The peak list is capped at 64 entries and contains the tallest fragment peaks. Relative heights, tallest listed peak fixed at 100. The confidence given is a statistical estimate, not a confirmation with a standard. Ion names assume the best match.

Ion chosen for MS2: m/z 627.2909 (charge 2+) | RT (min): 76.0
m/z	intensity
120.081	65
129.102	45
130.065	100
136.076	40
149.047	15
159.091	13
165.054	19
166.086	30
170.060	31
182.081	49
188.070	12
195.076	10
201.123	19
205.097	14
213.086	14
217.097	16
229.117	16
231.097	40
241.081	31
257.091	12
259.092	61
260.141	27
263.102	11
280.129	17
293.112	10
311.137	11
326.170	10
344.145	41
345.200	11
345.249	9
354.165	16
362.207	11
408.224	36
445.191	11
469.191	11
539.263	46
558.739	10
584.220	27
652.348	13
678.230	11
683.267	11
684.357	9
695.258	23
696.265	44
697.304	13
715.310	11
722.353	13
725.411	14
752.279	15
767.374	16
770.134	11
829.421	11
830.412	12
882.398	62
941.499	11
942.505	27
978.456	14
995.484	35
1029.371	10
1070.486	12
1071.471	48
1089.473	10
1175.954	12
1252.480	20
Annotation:
ion	m/z
y1 +F	166.09
y2 +N	280.13
y3 +K	408.22
y4 +M	539.26
y5 +I	652.35
y6 +D	767.37
y7 +D	882.40
y8 +L	995.48
b2 +EE	259.09
b6	715.31
y2-NH3	263.10
y8-NH3	978.46
b2-H2O	241.08
b3-H2O	354.17
b4-H2O	469.19
b5-H2O	584.22
b6-H2O	697.30
b9-H2O	1070.49
b9-NH3	1071.47
a2	231.10
int. LD-CO	201.12
int. LD	229.12
int. MK	260.14
int. LDD	344.15
imm(F)	120.08
Match: EELDDIMKNF
How sure: very high
Chemical formula: C54H84N12O20S
Precursor error: +2.1 ppm
Backbone bonds with an ion: 8 of 9
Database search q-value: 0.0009
Organism: Homo sapiens
Order taken from the database: none

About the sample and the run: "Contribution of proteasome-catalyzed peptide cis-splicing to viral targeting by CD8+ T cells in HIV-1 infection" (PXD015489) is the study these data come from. The sample under study is from Homo sapiens. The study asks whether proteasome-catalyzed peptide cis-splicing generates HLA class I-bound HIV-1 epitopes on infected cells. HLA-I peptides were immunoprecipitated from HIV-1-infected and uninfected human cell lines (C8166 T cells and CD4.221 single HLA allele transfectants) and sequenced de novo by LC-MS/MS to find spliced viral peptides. Cells lysed, HLA-I complexes immunoprecipitated with W6/32, peptides acid-eluted, RP-HPLC fractionated (odd/even pools without beta2-microglobulin), label-free LC-MS/MS on Orbitrap Fusion Lumos with de novo sequencing. The sample: strain: C8166; material: T cell line cells; treatment: uninfected; extract: HLA class I-bound peptides (W6/32 immunoprecipitation). Protease: none. Measured on Orbitrap Fusion Lumos.